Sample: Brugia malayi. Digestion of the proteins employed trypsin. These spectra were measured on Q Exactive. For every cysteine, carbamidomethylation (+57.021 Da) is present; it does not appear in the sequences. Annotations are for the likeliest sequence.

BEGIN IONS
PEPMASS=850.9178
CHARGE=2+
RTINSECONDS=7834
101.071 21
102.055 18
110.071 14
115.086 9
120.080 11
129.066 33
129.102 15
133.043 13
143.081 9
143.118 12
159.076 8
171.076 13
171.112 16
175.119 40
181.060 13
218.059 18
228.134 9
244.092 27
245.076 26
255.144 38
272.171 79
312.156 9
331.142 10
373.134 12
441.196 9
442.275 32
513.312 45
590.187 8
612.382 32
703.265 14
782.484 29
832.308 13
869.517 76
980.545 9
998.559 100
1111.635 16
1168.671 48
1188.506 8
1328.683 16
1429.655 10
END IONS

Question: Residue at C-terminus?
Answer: R = arginine.

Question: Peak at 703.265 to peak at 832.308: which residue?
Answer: Observed 129.043, residue mass 129.043, matched to glutamate (E).

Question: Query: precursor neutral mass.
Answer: Multiplying (m/z − 1.00728) by 2 gives a neutral mass of 1699.821 Da.

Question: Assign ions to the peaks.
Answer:
101.071,a2
102.055,imm(E)
129.066,b2
133.043,imm(C(cam))
143.118,GI-CO internal
171.112,GI internal
175.119,y1
218.059,CG internal
228.134,VAG internal
244.092,b3
245.076,DE internal
255.144,y2-NH3
272.171,y2
331.142,CGI internal
373.134,b4
442.275,y4
513.312,y5
590.187,b6
612.382,y6
703.265,b7
782.484,y8
832.308,b8
869.517,y9
980.545,y10-H2O
998.559,y10
1111.635,y11
1168.671,y12
1188.506,b12
1328.683,y13
1429.655,b15

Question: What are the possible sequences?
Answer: GADECGIESGIVAGIPR, probability 0.99